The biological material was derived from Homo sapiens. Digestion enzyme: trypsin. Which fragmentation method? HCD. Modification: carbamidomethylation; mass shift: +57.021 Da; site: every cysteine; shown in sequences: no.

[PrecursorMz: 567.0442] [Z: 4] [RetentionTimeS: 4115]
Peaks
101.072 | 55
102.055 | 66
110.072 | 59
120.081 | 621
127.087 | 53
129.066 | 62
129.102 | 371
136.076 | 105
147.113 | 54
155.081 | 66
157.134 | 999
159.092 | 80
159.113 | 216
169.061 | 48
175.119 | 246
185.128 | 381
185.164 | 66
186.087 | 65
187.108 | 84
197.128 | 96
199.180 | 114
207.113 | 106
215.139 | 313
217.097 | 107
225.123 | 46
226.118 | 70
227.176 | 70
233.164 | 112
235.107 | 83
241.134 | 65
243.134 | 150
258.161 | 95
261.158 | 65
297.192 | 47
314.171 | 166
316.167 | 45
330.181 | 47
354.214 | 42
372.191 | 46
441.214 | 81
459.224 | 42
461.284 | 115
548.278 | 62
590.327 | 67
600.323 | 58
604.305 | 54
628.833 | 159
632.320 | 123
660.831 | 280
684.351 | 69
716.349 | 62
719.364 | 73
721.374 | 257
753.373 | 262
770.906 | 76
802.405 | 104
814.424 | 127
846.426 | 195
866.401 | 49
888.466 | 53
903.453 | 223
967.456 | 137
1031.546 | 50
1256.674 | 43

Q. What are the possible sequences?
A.
1) AIELFSVGQGPAKTM[+15.9949]EEASKR: 0.99

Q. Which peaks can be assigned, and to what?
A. 101.072 is imm. Q | 102.055 is imm. E | 120.081 is imm. F | 127.087 is internal GP-CO | 155.081 is internal GP | 157.134 is a2+ | 159.113 is internal SV-CO | 175.119 is y1+ | 185.128 is b2+ | 186.087 is internal GQ | 187.108 is internal SV | 207.113 is internal FS-CO | 215.139 is internal IE-CO | 217.097 is internal FS-H2O | 225.123 is internal IE-H2O | 226.118 is internal GPA | 233.164 is internal LF-CO | 235.107 is internal FS | 243.134 is internal IE | 261.158 is internal LF | 297.192 is internal PAK | 314.171 is b3+ | 354.214 is internal GPAK | 461.284 is y4+ | 548.278 is y9++ | 590.327 is y5+ | 600.323 is y11-CH4SO++ | 628.833 is y12-CH4SO++ | 632.320 is y11++ | 660.831 is y12++ | 716.349 is y13-NH3++ | 719.364 is y6+ | 721.374 is y14-CH4SO++ | 753.373 is y14++ | 802.405 is y7-CH4SO+ | 814.424 is y16-CH4SO++ | 846.426 is y16++ | 866.401 is y7+ | 903.453 is y8-CH4SO+ | 967.456 is y8+ | 1031.546 is y9-CH4SO+

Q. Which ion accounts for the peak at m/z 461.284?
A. Assignment for m/z 461.284: y4+, i.e. the last 4 residues (ASKR), charge 1+.

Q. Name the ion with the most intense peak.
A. Peak at m/z 157.134, assigned a2+: the first 2 residues (AI), charge 1+, minus CO.

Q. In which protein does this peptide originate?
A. Glycylpeptide N-tetradecanoyltransferase 1 (NMT1, P30419), residues 95 to 115.